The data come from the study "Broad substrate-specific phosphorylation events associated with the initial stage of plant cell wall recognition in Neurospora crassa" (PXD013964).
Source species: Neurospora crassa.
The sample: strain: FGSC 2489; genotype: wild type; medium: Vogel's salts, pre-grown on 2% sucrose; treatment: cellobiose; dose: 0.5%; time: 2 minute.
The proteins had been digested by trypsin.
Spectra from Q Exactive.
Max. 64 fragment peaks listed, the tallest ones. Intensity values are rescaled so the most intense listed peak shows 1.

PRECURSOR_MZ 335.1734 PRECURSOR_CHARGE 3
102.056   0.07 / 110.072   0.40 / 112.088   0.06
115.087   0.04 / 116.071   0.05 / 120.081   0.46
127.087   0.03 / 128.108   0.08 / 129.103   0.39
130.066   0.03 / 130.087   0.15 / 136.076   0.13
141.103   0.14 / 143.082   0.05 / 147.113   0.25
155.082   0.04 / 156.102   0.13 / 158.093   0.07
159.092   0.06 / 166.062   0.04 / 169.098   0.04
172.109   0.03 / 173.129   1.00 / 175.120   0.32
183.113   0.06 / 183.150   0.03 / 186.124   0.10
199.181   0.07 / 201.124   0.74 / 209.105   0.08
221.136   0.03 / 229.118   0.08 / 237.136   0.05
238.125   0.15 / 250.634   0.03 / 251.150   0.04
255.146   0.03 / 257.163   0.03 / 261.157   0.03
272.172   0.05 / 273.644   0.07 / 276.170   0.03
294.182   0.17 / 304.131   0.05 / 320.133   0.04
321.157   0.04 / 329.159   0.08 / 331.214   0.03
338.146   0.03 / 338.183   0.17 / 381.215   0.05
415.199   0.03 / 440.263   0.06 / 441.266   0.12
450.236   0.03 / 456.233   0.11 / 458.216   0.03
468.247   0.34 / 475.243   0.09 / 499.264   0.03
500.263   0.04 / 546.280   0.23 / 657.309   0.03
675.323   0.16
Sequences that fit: {"DIVEAHYR picked at isotope +1": "90%"}
Mods: none | Elemental formula: C44H67N13O14 | Observed mass: 1002.498 Da (M+1 peak) | Order not fixed by the main ion series: D1-I2
Fragment matches:
102.056   0.07 immonium E / 110.072   0.40 immonium H / 112.088   0.06 immonium R-NH3
115.087   0.04 ? / 116.071   0.05 ? / 120.081   0.46 ?
127.087   0.03 ? / 128.108   0.08 ? / 129.103   0.39 ?
130.066   0.03 ? / 130.087   0.15 ? / 136.076   0.13 immonium Y
141.103   0.14 ? / 143.082   0.05 ? / 147.113   0.25 ?
155.082   0.04 ? / 156.102   0.13 ? / 158.093   0.07 y1-NH3
159.092   0.06 ? / 166.062   0.04 ? / 169.098   0.04 ?
172.109   0.03 ? / 173.129   1.00 ? / 175.120   0.32 y1
183.113   0.06 ? / 183.150   0.03 ? / 186.124   0.10 ?
199.181   0.07 ? / 201.124   0.74 a2 / 209.105   0.08 ?
221.136   0.03 ? / 229.118   0.08 b2 / 237.136   0.05 ?
238.125   0.15 y3 2+ / 250.634   0.03 ? / 251.150   0.04 ?
255.146   0.03 ? / 257.163   0.03 ? / 261.157   0.03 ?
272.172   0.05 ? / 273.644   0.07 y4 2+ / 276.170   0.03 ?
294.182   0.17 ? / 304.131   0.05 ? / 320.133   0.04 ?
321.157   0.04 y2-NH3 / 329.159   0.08 ? / 331.214   0.03 ?
338.146   0.03 int(EAH) / 338.183   0.17 y2 / 381.215   0.05 ?
415.199   0.03 ? / 440.263   0.06 ? / 441.266   0.12 ?
450.236   0.03 ? / 456.233   0.11 ? / 458.216   0.03 y3-NH3
468.247   0.34 ? / 475.243   0.09 y3 / 499.264   0.03 ?
500.263   0.04 ? / 546.280   0.23 y4 / 657.309   0.03 y5-H2O
675.323   0.16 y5